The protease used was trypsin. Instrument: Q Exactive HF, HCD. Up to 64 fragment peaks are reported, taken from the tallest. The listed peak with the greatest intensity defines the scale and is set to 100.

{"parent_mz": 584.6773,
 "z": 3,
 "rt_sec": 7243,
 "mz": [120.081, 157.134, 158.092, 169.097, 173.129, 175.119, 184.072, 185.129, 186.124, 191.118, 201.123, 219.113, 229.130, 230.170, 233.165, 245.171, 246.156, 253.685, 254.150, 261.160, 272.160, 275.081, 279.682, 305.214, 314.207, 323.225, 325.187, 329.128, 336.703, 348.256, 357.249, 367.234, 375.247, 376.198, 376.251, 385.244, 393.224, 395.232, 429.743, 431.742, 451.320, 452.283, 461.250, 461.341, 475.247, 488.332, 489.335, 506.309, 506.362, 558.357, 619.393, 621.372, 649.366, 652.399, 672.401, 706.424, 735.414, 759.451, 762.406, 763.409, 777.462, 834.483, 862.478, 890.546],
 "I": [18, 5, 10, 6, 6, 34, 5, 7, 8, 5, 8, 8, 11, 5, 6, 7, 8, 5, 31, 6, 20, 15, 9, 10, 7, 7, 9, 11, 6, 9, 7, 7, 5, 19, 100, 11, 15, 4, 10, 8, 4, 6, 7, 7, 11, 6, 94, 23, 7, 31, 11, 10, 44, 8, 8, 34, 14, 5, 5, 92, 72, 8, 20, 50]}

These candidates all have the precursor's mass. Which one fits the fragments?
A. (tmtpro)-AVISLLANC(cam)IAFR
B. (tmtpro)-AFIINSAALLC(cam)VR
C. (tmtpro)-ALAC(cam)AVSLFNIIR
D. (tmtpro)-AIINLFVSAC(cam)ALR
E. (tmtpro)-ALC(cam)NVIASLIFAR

Candidate E.

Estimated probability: 99%
What each peak is:
| m/z | ion |
|---|---|
| 120.081 | imm. F |
| 157.134 | int(IA-CO) |
| 158.092 | y(1)-NH3 |
| 173.129 | int(SL-CO) |
| 175.119 | y(1) |
| 185.129 | int(IA) |
| 191.118 | int(FA-CO) |
| 201.123 | int(SL) |
| 219.113 | int(FA) |
| 229.130 | y(2)-NH3 |
| 233.165 | int(IF-CO) |
| 246.156 | y(2) |
| 254.150 | int(IAS-H2O) |
| 261.160 | int(IF) |
| 272.160 | int(IAS) |
| 275.081 | int(C(cam)N) |
| 305.214 | tag ion |
| 314.207 | int(SLI) |
| 348.256 | a(1) |
| 376.198 | y(3)-NH3 |
| 376.251 | b(1) |
| 385.244 | int(IASL) |
| 393.224 | y(3) |
| 461.341 | a(2) |
| 489.335 | b(2) |
| 506.309 | y(4) |
| 619.393 | y(5) |
| 621.372 | a(3) |
| 649.366 | b(3) |
| 706.424 | y(6) |
| 735.414 | a(4) |
| 759.451 | y(7)-H2O |
| 763.409 | b(4) |
| 777.462 | y(7) |
| 834.483 | a(5) |
| 862.478 | b(5) |
| 890.546 | y(8) |